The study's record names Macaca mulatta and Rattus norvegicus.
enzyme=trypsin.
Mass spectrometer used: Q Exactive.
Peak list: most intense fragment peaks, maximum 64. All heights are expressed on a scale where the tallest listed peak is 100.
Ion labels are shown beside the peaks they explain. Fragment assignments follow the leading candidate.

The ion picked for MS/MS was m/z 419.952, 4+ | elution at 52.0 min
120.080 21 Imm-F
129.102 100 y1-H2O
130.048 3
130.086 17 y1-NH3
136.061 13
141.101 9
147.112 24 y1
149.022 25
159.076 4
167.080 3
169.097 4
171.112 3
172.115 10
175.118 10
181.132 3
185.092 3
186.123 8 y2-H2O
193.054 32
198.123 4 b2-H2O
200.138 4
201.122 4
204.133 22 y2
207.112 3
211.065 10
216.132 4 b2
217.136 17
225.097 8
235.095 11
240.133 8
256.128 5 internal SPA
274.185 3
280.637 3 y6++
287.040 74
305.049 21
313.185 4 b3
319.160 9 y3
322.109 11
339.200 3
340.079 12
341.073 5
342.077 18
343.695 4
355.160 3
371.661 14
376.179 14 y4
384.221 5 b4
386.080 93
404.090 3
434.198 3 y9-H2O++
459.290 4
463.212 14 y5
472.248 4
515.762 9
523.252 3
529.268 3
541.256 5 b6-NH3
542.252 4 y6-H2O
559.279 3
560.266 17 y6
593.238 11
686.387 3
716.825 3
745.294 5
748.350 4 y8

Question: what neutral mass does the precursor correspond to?
Take the m/z, subtract 1.00728, multiply what remains by 4, and you get 1675.779 Da.

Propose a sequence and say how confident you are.
#1 KSPASSFSHSTPSGN[+0.9840]GK	0.99

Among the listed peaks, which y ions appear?
y1, y2, y3, y4, y5, y6 and y8.

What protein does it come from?
Microtubule associated protein 1A (MAP1A, F6VXP6, Macaca mulatta), residues 1473 to 1489 (shared; other genes: 1).

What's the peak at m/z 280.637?
The ion y6++ gives the peak at m/z 280.637; it corresponds to the last 6 residues (PSGNGK), charge 2+.

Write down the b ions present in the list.
b2, b3 and b4.